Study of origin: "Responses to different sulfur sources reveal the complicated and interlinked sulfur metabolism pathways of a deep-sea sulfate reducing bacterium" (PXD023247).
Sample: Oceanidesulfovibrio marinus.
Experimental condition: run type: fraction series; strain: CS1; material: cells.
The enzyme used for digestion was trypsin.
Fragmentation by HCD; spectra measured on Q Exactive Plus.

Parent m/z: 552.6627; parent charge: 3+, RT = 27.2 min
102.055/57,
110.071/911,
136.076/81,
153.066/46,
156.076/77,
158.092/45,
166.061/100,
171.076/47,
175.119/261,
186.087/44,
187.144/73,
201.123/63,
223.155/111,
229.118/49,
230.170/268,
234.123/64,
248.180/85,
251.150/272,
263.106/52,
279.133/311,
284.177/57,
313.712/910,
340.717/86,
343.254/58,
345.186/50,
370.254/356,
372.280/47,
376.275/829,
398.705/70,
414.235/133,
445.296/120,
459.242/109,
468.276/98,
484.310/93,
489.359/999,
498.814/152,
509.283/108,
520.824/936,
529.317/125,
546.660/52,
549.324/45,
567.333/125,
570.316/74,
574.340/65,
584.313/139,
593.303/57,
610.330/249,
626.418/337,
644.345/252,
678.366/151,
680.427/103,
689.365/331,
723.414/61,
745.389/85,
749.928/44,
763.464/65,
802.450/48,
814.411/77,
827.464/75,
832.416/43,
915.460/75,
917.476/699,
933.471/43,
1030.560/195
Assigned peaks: 376.275 is y1, 489.359 is y2, 626.418 is y3, 313.712 is y3²⁺, 370.254 is y4²⁺, 484.310 is y6²⁺, 445.296 is b2, 223.155 is b2²⁺, 574.340 is b3, 689.365 is b4, 345.186 is b4²⁺, 802.450 is b5, 917.476 is b6, 459.242 is b6²⁺, 1030.560 is b7, 584.313 is b8²⁺, 546.660 is parent-H2O³⁺, 201.123 is int(DL-CO), 229.118 is int(DL), 251.150 is int(IH), 102.055 is imm E, 110.071 is imm H, 230.170 is whole tag
Rank 1: SK(+229.16)EDLDIHLK(+229.16)
Probability: 0.99
PTMs: a TMT 6/10/11-plex tag on K2 and a TMT 6/10/11-plex tag on K10; Precursor error: +0.2 ppm; Explained intensity: 60%; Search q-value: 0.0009; Precursor neutral mass: 1654.966 Da